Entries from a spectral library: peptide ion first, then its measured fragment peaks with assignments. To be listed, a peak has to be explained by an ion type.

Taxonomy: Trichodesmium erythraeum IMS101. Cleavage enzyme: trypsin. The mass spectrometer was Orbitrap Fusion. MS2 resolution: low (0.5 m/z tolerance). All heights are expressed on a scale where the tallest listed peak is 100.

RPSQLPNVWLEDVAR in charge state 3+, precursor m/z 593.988
[
159.00 <43> immonium W
175.08 <21> y1
229.09 <34> y2-NH3
246.08 <10> y2
345.17 <32> y3
446.67 <18> b8²⁺
460.13 <31> y4
469.20 <20> b4
539.71 <12> b9²⁺
554.23 <28> a5
571.18 <13> y5-H2O
582.23 <66> b5
583.24 <27> b5 iso1
589.24 <83> y5
590.15 <34> y5 iso1
651.28 <12> a6
702.32 <100> y6
703.24 <44> y6 iso1
776.28 <11> b7-NH3
793.32 <81> b7
888.31 <68> y7
892.40 <42> b8
]
P(correct): 99%

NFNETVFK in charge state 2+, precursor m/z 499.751
[
147.04 <42> y1
234.06 <100> a2
244.04 <30> b2-H2O
262.05 <23> b2
276.08 <19> y2-H2O
294.14 <78> y2
312.07 <18> y5²⁺
359.10 <14> b3-NH3
393.24 <13> y3
442.71 <14> y7²⁺
494.22 <39> y4
495.13 <12> y4 iso1
605.24 <18> y5-H2O
623.22 <33> y5
624.28 <13> y5 iso1
737.35 <74> y6
738.23 <37> y6 iso1
]
P(correct): 99%